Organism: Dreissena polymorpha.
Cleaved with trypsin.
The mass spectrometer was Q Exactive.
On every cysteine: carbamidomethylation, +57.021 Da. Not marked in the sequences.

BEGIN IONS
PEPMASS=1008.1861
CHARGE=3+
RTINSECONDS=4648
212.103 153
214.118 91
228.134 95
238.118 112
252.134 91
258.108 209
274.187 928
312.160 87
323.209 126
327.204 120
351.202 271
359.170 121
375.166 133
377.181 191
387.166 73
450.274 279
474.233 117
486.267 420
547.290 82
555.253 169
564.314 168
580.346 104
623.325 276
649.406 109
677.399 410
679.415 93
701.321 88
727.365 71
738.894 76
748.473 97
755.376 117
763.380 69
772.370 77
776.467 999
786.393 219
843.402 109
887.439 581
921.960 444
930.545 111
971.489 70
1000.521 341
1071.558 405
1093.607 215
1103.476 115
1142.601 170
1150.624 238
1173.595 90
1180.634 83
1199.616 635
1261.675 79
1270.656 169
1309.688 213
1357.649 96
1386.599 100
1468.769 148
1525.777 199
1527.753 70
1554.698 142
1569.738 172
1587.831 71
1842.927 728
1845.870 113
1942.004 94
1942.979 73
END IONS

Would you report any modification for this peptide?
No reportable modification.

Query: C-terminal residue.
R, arginine.

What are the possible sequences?
EAGFPPGVVNIVPGYGPTAGAAITYHPDVR
Reliability: very strong, 99%

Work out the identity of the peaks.
214.118 → int VN
228.134 → int NI
252.134 → int PPG
258.108 → b(3)
274.187 → y(2)
327.204 → int VNI
351.202 → int PPGV
375.166 → int PGYG
387.166 → b(4)-18
450.274 → int PPGVV
486.267 → y(4)
564.314 → int PPGVVN
580.346 → int PGVVNI
623.325 → y(5)
755.376 → b(8)
786.393 → y(6)
887.439 → y(7)
921.960 → y(18)^2+
971.489 → y(19)^2+
1000.521 → y(8)
1071.558 → y(9)
1142.601 → y(10)
1180.634 → b(12)
1199.616 → y(11)
1270.656 → y(12)
1309.688 → y(26)^2+
1468.769 → y(14)
1525.777 → y(15)
1842.927 → y(18)
1942.004 → y(19)